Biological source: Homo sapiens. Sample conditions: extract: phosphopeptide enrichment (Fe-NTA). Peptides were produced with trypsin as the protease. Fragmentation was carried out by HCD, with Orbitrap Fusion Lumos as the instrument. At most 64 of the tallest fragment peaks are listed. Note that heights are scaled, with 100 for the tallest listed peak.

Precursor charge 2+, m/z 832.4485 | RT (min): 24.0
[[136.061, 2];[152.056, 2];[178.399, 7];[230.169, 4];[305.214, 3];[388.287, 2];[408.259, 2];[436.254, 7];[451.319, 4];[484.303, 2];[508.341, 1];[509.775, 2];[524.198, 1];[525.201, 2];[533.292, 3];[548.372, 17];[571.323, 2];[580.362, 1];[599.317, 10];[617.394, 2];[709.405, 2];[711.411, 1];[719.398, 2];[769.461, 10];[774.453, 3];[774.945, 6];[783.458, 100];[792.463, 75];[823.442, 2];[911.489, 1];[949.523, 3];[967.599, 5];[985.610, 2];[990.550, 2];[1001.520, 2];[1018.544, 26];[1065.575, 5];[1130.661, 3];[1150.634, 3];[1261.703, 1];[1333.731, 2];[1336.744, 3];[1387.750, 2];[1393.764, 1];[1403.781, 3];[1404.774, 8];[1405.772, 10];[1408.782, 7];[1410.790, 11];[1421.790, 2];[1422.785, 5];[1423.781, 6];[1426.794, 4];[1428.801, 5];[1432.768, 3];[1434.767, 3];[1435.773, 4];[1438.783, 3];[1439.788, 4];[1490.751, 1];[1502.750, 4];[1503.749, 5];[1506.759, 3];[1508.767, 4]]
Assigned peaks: 451.32 y1 +K(tmtpro) | 548.37 y2 +P | 1065.58 y6 | 533.29 y6(2+) | 436.25 b1 +(tmtpro)-M | 599.32 b2 +Y | 949.52 b5 +PPR | 617.39 y3-98 | 967.60 y6-98 | 484.30 y6-98(2+) | 1130.66 y7-98 | 1018.54 b6-98 | 509.78 b6-98(2+) | 408.26 a1 | 571.32 a2 | 783.46 precursor-98(2+) | 823.44 precursor-18(2+) | 305.21 tag ion
Candidate peptides: {"(tmtpro)-MYPPRS(ph)PK(tmtpro)": "firm, 99%"}
Mods: a TMTpro tag on the N-terminus, phosphorylation on S6 and a TMTpro tag on K8
Formula: C60[13C]14H121N14[15N]4O20PS
Calculated monoisotopic mass: 1662.8814 Da
Explained intensity: 46%
Cleavages seen: 5 of 7
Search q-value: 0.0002
Protein's organism: Homo sapiens
Precursor neutral mass: 1662.882 Da
Stretches of unproven order: P3-R5